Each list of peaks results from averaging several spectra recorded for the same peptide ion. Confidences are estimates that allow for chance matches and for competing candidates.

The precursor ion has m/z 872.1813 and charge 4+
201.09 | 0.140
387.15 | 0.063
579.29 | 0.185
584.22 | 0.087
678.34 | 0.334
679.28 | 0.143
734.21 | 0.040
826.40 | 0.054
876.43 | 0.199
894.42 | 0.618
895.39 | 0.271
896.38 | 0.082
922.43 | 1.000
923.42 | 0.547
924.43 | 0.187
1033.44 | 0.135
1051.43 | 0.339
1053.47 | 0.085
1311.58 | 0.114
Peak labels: y7 922.43, y8 1051.43, y10 1311.58, y17 2+ 1053.47, b6 579.29, b7 678.34, b9 894.42, y8-H2O 1033.44, b9-H2O 876.43, b7 isotope 679.28, b9 isotope 895.39, y7 isotope 923.42
Potential peptides:
- HLLASGVSEISAESSFTSIEEFLEPLELC(cam)YK | 0.60

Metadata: The sample derives from Zea mays. The fragments were produced by HCD. Fragment masses are of low resolution, good to about 0.5 m/z.